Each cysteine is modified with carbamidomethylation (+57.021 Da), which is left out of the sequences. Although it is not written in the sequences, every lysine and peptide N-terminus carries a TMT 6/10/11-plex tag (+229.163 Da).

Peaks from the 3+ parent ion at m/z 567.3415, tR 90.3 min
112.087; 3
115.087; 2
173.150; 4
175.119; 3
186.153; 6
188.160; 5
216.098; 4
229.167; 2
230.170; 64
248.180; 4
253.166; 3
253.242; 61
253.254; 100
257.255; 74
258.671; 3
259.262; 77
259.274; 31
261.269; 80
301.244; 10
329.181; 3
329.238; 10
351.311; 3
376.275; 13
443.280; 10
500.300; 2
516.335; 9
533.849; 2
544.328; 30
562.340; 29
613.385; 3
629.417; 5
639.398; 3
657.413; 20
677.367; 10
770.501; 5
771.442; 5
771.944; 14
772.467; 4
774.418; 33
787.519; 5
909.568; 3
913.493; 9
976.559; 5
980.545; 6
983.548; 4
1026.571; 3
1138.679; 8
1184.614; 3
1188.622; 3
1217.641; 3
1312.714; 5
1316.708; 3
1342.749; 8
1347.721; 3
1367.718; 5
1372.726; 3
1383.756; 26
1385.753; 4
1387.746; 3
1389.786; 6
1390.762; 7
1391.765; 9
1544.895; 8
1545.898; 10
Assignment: VNTLIRPDGEK (99%)
Mods: only the fixed ones
Monoisotopic mass: 1699.0034 Da
Share of listed intensity explained: 31%
Backbone bonds with an ion: 10 of 10
Source protein: Large subunit ribosomal protein L23Ae (MGAL_10B088546, A0A8B6GGE1)
Residues: 797-807
Species: Mytilus galloprovincialis
Stretches of unproven order: none
Peak identities:
  230.17 whole tag
  774.42 y5
  544.33 b3
  562.34 y3
  657.41 b4
  376.28 y1
  443.28 b2
  329.24 b1
  301.24 a1
  677.37 y4
  913.49 y6-NH3
  516.34 a3
  1138.68 b8
  770.50 b5
  629.42 a4
  112.09 Imm-R-NH3
  909.57 b6-NH3
  1026.57 y7-NH3
  329.18 int(NTL)
  639.40 b4-H2O
  253.17 y2(2+)

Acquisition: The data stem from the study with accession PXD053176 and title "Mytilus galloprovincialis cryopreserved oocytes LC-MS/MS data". Material from Mytilus galloprovincialis was analysed. Sample conditions: material: oocytes; multiplexed conditions: seawater control, DMSO 1.5 M, ethylene glycol 1.5 M, each cryoprotectant with flash freezing or monitored slow freezing; fraction: 6. Protein cleavage by trypsin. Mass spectrometer used: LTQ Orbitrap Elite.